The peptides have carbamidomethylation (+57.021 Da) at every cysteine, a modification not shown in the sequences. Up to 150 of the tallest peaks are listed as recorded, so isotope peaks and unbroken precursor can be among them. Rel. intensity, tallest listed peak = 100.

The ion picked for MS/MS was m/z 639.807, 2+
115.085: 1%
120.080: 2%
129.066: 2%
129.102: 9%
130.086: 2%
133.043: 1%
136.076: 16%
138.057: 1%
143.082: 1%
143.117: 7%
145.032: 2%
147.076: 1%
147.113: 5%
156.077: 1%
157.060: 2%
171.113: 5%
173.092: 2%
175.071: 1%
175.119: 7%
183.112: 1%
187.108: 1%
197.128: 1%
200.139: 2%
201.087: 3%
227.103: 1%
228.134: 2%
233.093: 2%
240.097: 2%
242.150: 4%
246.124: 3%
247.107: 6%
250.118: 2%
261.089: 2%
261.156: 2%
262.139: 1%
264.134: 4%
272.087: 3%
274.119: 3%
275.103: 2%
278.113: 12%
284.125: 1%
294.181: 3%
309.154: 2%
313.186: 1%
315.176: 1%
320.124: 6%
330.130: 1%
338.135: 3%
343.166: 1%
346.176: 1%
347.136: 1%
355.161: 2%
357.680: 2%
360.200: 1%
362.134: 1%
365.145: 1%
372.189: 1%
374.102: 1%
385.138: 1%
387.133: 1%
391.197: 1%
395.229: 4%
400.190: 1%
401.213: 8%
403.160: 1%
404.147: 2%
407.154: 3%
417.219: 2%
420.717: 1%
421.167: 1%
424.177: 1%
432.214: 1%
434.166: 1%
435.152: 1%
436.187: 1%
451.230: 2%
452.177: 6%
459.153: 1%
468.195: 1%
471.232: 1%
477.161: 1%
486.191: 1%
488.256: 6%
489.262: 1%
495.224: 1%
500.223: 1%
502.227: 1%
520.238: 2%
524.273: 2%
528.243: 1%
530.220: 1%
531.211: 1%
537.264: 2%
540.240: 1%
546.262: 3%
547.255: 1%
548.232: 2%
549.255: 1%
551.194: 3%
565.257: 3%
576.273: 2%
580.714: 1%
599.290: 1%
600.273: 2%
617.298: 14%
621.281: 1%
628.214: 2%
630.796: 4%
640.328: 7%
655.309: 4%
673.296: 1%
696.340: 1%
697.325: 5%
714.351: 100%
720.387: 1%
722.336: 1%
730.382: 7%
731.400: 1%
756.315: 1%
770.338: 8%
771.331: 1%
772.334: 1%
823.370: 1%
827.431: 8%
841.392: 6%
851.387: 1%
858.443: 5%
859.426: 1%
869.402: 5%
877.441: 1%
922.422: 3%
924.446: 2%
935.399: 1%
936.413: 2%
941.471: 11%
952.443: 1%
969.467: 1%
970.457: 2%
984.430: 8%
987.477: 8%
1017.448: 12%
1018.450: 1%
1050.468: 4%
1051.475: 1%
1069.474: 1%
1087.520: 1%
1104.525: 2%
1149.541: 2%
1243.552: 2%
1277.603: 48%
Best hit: SSYNIPEQNAR
Reliability: near certain, 99%
Alternative assignments: none
Modifications: none; Chemical formula: C53H83N17O20; Monoisotopic mass: 1277.6000 Da; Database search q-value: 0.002; Measured neutral mass: 1277.599 Da; Specificity: one end was not made by the enzyme
Annotated peaks:
| m/z | ion |
|---|---|
| 175.119 | y(1)+ |
| 360.200 | y(3)+ |
| 488.256 | y(4)+ |
| 617.298 | y(5)+ |
| 309.154 | y(5)++ |
| 714.351 | y(6)+ |
| 357.680 | y(6)++ |
| 827.431 | y(7)+ |
| 941.471 | y(8)+ |
| 1104.525 | y(9)+ |
| 175.071 | b(2)+ |
| 338.135 | b(3)+ |
| 452.177 | b(4)+ |
| 565.257 | b(5)+ |
| 343.166 | y(3)-NH3+ |
| 471.232 | y(4)-NH3+ |
| 599.290 | y(5)-H2O+ |
| 600.273 | y(5)-NH3+ |
| 696.340 | y(6)-H2O+ |
| 697.325 | y(6)-NH3+ |
| 924.446 | y(8)-NH3+ |
| 1087.520 | y(9)-NH3+ |
| 157.060 | b(2)-H2O+ |
| 320.124 | b(3)-H2O+ |
| 434.166 | b(4)-H2O+ |
| 435.152 | b(4)-NH3+ |
| 547.255 | b(5)-H2O+ |
| 548.232 | b(5)-NH3+ |
| 147.076 | a(2)+ |
| 537.264 | a(5)+ |
| 630.796 | parent-H2O++ |
| 200.139 | int. NI-CO |
| 227.103 | int. PE |
| 228.134 | int. NI |
| 250.118 | int. YN-CO |
| 278.113 | int. YN |
| 347.136 | int. SYN-H2O |
| 355.161 | int. PEQ |
| 365.145 | int. SYN |
| 391.197 | int. YNI |
| 540.240 | int. PEQNA |
| 136.076 | imm(Y) |
| 489.262 | y(4)+ isotope |

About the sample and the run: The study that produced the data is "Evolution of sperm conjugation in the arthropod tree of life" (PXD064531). Recorded for this sample: organism: Cuerna striata; material: spermatostyles (pooled from several males); extract: SDS-PAGE gel slice, in-gel tryptic digest; fraction: gel slice 4. The sample was digested using trypsin. Measured on Orbitrap Fusion Lumos.